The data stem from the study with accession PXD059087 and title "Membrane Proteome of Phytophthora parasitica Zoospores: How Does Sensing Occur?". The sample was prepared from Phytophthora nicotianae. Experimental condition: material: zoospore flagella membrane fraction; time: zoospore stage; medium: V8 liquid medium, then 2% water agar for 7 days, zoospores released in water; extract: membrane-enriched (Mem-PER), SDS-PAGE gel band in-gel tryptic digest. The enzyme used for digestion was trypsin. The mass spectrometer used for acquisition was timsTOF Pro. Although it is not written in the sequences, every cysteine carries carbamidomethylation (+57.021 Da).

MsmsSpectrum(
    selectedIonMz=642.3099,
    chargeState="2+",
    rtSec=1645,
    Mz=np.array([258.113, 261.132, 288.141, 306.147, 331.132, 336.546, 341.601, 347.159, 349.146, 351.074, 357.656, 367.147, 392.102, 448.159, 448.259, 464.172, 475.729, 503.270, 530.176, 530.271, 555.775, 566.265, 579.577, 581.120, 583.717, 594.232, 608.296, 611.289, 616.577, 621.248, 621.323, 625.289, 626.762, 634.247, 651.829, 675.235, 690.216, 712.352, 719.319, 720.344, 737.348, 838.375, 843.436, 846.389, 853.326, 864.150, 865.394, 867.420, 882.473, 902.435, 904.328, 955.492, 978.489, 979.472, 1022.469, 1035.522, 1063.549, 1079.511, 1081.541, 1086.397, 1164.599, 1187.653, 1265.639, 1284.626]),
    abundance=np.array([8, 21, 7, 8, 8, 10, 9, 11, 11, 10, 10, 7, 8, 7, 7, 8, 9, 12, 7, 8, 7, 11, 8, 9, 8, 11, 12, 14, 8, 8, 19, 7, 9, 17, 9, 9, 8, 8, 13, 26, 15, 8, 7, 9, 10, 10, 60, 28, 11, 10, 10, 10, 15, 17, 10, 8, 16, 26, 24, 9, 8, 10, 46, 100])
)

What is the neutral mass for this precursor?
The calculation (m/z − 1.00728) × 2 returns 1282.605 Da.

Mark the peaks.
448.259  y_4
608.296  y_5
865.394  y_7
978.489  y_8
1079.511  y_9
306.147  b_3
719.319  y_6-NH3
288.141  b_3-H2O
530.271  b_5-H2O

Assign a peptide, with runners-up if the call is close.
GFTIEQCFPGK (secure, 99%)

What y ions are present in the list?
y4, y5, y7, y8 and y9.